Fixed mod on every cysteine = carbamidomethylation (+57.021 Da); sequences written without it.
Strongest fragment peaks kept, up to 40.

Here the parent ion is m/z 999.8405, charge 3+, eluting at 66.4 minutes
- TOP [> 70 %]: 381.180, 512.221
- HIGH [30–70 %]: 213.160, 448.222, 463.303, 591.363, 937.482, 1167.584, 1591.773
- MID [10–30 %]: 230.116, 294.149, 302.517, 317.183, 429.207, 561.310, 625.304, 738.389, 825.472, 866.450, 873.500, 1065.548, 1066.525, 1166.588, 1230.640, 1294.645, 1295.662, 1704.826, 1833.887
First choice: VLLHQPHGGFGGTSSDIQTQAQLIMSM(ox)K
Match probability: 98%
PTMs: oxidation on M27
Precursor mass error: +5.0 ppm
Explained intensity: 82%
Bonds covered: 14 of 27
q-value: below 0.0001
From protein: ATP-dependent Clp protease proteolytic subunit (NMQ05_07515, A0ACD4B9Y4)
Measured neutral mass: 2996.500 Da
Peak annotations: {"512.221": "y4", "381.180": "y3", "591.363": "b5", "213.160": "b2", "448.222": "y4-CH4SO", "463.303": "b4", "937.482": "y8", "1591.773": "y14-H2O", "1166.588": "y10", "294.149": "y2", "825.472": "b7", "738.389": "y6", "625.304": "y5", "317.183": "y3-CH4SO", "1065.548": "y9", "1294.645": "y11", "866.450": "y7", "561.310": "y5-CH4SO", "1066.525": "b21++", "429.207": "internal QTQA"}

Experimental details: This one is from Microbacterium sp. Sample details: strain: HG3. Protein digestion was performed with trypsin. For these measurements the instrument was Q Exactive HF.